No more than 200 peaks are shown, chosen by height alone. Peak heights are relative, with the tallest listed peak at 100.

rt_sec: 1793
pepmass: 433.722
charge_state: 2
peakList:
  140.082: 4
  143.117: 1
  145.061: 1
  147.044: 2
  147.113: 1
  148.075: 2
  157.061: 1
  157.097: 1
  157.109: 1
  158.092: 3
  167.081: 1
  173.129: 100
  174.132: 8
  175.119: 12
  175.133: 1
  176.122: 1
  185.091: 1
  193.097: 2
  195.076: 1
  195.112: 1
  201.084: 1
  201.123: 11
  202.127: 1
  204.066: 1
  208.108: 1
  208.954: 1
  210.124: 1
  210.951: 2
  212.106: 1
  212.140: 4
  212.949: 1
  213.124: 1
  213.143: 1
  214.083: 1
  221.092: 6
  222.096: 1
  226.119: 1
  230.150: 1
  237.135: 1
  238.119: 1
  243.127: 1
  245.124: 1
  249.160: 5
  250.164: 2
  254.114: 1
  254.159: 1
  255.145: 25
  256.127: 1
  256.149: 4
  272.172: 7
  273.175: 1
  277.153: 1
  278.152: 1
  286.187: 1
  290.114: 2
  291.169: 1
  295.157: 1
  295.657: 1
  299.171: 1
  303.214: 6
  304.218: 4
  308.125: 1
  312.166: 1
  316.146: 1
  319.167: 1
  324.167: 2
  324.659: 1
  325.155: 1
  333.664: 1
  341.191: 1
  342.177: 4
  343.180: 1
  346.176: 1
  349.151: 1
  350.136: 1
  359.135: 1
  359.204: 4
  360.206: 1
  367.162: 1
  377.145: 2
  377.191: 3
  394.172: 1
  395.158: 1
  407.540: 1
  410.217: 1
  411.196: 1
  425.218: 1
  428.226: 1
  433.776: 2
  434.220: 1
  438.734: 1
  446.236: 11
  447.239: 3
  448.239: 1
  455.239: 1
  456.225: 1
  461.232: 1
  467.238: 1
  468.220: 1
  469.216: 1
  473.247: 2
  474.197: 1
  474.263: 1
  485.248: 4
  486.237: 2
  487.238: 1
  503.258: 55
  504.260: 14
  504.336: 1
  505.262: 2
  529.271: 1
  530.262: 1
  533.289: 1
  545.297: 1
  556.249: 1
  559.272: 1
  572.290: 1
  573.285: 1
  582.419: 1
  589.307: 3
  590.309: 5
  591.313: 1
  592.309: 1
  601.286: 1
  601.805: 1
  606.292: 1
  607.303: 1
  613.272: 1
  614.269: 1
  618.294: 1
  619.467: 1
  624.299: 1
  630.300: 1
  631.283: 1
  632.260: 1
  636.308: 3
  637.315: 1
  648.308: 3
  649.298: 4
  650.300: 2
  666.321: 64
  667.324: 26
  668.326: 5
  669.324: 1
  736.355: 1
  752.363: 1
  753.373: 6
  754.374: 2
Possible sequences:
* SLYGSSPR	99%
Modified residues: none
Elemental formula: C37H59N11O13
Calculated monoisotopic mass: 865.4294 Da
Bond coverage: 6 of 7
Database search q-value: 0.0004
Protein match: Serpin family G member 1 (SERPING1, F7CZW9)
Position in protein: 310-317
Stretches of unproven order: S1-L2
Interpreted peaks: 145.061 int GS | 157.097 int SP-CO | 157.109 y1-H2O | 158.092 y1-NH3 | 167.081 int SP-H2O | 173.129 a2 | 174.132 a2 iso1 | 175.119 y1 | 176.122 y1 iso1 | 185.091 int SP | 193.097 int YG-CO | 201.123 b2 | 202.127 b2 iso1 | 221.092 int YG | 222.096 int YG iso1 | 243.127 y5-H2O++ | 249.160 int LY-CO | 254.159 y2-H2O | 255.145 y2-NH3 | 256.149 y2-NH3 iso1 | 272.172 y2 | 273.175 y2 iso1 | 277.153 int LY | 290.114 int YGS-H2O | 308.125 int YGS | 324.659 y6-H2O++ | 333.664 y6++ | 341.191 y3-H2O | 342.177 y3-NH3 | 343.180 y3-NH3 iso1 | 346.176 b3-H2O | 359.204 y3 | 360.206 y3 iso1 | 395.158 int YGSS | 428.226 y4-H2O | 446.236 y4 | 447.239 y4 iso1 | 448.239 y4 iso2 | 485.248 y5-H2O | 503.258 y5 | 504.260 y5 iso1 | 505.262 y5 iso2 | 648.308 y6-H2O | 649.298 y6-NH3 | 650.300 y6-NH3 iso1 | 666.321 y6 | 667.324 y6 iso1 | 668.326 y6 iso2 | 669.324 y6 iso3

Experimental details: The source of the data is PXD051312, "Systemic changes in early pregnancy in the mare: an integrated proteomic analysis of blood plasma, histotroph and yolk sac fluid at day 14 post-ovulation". Species sampled: Equus caballus. Plasma lysed in Na2CO3 with inhibitors, sonicated, urea/thiourea denatured, reduced (DTT), alkylated (iodoacetamide), Lys-C/trypsin digested, lipids precipitated with formic acid, desalted; processed in batches of 12; LC-MS/MS on Orbitrap (Exactive Plus / Exploris 480). Protease used: trypsin. Frag. method: HCD.